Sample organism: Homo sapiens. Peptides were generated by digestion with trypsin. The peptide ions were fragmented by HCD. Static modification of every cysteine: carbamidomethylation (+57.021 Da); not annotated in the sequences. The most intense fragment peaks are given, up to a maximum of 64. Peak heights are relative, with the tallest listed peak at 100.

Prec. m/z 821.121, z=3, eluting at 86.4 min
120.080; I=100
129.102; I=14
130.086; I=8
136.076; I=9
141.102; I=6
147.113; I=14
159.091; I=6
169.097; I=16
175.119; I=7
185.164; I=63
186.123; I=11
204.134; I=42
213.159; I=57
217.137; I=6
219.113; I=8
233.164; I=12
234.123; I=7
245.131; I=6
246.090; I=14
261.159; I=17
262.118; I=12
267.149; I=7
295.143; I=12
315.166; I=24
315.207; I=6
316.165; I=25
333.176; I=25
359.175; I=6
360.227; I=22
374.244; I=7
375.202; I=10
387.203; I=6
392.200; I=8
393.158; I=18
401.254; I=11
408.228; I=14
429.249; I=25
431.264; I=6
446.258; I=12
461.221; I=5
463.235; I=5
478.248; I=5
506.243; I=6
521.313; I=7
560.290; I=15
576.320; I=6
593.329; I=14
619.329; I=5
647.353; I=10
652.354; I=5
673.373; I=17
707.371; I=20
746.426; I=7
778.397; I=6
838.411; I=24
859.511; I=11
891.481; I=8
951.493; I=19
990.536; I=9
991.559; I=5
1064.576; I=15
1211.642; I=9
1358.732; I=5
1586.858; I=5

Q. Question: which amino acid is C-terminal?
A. K, lysine.

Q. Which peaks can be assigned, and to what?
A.
ion	m/z
y1	147.113
y2	204.134
y3	333.176
y4	446.258
y5	593.329
y6	707.371
y7	838.411
y8	951.493
y9	1064.576
y10	1211.642
b2	213.159
b3	360.227
b4	431.264
b7	746.426
b8	859.511
b9	990.536
y1-H2O	129.102
y1-NH3	130.086
y2-H2O	186.123
y3-H2O	315.166
a2	185.164
int AP-CO	141.102
int AP	169.097
int LM-CO	217.137
int FA	219.113
int FL-CO	233.164
int NF-CO	234.123
int LM	245.131
int MN	246.090
int FL	261.159
int NF	262.118
int FF-CO	267.149
int FF	295.143
int FAP	316.165
int IMN	359.175
int FLI	374.244
int NFL	375.202
int FAPA	387.203
int FLM	392.200
int MNF	393.158
int LFF	408.228
int PAFL	429.249
int AFLM	463.235
int IMNF	506.243
int LFFL	521.313
int PAFLM	560.290
int PAFLML	673.373
F immonium	120.080

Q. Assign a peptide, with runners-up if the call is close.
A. LVFAPAFLMLFFLIMNFLEGK
Reliability: 99%

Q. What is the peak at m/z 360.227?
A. The peak at m/z 360.227 is b3: the first 3 residues (LVF), charge 1+.

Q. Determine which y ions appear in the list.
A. y1, y2, y3, y4, y5, y6, y7, y8, y9 and y10.

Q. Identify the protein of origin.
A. Peroxisomal membrane protein 2 (PXMP2, Q9NR77), residues 115 to 135.

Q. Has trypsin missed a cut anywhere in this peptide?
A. No, none.